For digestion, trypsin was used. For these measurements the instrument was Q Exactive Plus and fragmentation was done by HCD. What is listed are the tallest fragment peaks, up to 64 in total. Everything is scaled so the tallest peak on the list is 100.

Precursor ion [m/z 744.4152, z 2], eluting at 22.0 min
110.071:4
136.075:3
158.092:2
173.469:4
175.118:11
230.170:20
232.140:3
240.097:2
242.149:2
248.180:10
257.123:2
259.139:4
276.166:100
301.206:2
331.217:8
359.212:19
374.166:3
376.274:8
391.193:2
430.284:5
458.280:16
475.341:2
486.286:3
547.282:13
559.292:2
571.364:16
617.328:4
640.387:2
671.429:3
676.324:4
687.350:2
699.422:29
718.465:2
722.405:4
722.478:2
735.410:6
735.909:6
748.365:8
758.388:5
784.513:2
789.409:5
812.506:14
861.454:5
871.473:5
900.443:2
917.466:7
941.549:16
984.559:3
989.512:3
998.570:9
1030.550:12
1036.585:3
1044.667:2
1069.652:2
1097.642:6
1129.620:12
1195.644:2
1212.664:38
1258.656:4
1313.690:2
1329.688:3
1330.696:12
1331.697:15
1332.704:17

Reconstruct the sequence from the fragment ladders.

For precursor m/z 744.4152 and charge 2+: neutral mass 1486.816 Da.

y ions in order from the C-terminus, measured from water plus a proton (19.018):
y1 175.118: +156.100 = R
y2 276.166: +101.048 = T
y3 391.193: +115.027 = D
y ion 547.282: +156.089 = possibly R, or G + V
y ion 676.324: +129.042 = E
y ion 789.409: +113.085 = L/I
y ion 917.466: +128.057 = Q
y ion 1030.550: +113.084 = L/I
y ion 1129.620: +99.070 = V
Last y ion to whole peptide (MH+): 358.20 = E with the terminal +229.16

b series, read from the N-terminus, beginning at a proton (1.007):
b1 359.212: +358.205 = E with the terminal +229.16
b2 458.280: +99.068 = V
b3 571.364: +113.084 = L/I
b4 699.422: +128.058 = Q
b5 812.506: +113.084 = L/I
b6 941.549: +129.043 = E
b7 998.570: +57.021 = G
b8 1097.642: +99.072 = V
b9 1212.664: +115.022 = D
Taking water and the last b ion from MH+ leaves 257.15 = possibly R + T

Peptide: [TMT6plex]-EVLQIEGVDTR | calculated mass: 1486.819 Da. The mass differences alone cannot distinguish L from I.

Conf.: 99%
Peak labels: 158.092 -> y1-NH3, 175.118 -> y1, 230.170 -> intact tag, 242.149 -> int. LQ, 259.139 -> y2-NH3, 276.166 -> y2, 331.217 -> a1, 359.212 -> b1, 374.166 -> y3-NH3, 391.193 -> y3, 430.284 -> a2, 458.280 -> b2, 547.282 -> y5, 571.364 -> b3, 671.429 -> a4, 676.324 -> y6, 699.422 -> b4, 735.410 -> p-H2O(2+), 735.909 -> p-H2O(2+) iso1, 784.513 -> a5, 789.409 -> y7, 812.506 -> b5, 900.443 -> y8-NH3, 917.466 -> y8, 941.549 -> b6, 998.570 -> b7, 1030.550 -> y9, 1097.642 -> b8, 1129.620 -> y10, 1195.644 -> b9-NH3, 1212.664 -> b9